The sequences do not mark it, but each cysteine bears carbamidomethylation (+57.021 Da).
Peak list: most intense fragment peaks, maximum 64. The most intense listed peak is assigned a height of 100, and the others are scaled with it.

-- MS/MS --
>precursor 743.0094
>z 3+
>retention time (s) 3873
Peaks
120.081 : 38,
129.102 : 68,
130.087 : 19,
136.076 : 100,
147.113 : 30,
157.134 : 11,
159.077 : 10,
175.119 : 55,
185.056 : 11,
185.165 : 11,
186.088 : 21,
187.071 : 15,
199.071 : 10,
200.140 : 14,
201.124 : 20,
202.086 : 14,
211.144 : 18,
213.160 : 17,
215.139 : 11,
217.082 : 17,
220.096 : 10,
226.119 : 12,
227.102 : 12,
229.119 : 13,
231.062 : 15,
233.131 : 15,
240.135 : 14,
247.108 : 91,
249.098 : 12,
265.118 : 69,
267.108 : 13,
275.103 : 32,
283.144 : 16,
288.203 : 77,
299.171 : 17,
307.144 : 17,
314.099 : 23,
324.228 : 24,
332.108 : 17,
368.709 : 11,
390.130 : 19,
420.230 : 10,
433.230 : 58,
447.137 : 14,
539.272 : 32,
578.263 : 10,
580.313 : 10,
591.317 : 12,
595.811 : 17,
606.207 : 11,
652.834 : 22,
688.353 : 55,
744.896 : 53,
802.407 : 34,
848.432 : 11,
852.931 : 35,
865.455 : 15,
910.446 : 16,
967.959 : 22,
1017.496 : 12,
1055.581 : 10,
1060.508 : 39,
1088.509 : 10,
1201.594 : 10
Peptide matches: {"EYDDTDIANLPDERYQ(deam)IR": 0.98}
Mods: deamidation on Q16; Formula: C95H143N25O37; Precursor error: -0.6 ppm; Intensity explained: 63%; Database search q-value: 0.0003; Protein's organism: Treponema denticola; Order taken from the database: E1-Y2, P11-D12, Y15-Q16
Peaks accounted for: 175.119 [y1], 288.203 [y2], 580.313 [y4], 368.709 [y5^2], 865.455 [y6], 433.230 [y6^2], 539.272 [y8^2], 595.811 [y9^2], 652.834 [y10^2], 688.353 [y11^2], 744.896 [y12^2], 802.407 [y13^2], 852.931 [y14^2], 910.446 [y15^2], 967.959 [y16^2], 848.432 [y6-NH3], 1060.508 [y8-NH3], 275.103 [b2-H2O], 390.130 [b3-H2O], 606.207 [b5-H2O], 265.118 [a2], 186.088 [int(AN)], 199.071 [int(DT-H2O)], 201.124 [int(DI-CO)], 211.144 [int(LP)], 217.082 [int(DT)], 229.119 [int(DI)], 231.062 [int(DD)], 299.171 [int(IAN)], 314.099 [int(DDT-H2O)], 332.108 [int(DDT)], 447.137 [int(DDTD)], 136.076 [Imm-Y]

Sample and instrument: Derived from Treponema denticola ATCC 35405. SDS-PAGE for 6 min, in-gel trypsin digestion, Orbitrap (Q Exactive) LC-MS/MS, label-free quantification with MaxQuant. Sample conditions: strain: ATCC 35405. The peptides come from proteins digested with trypsin. Spectra were acquired by HCD fragmentation; the instrument was Q Exactive.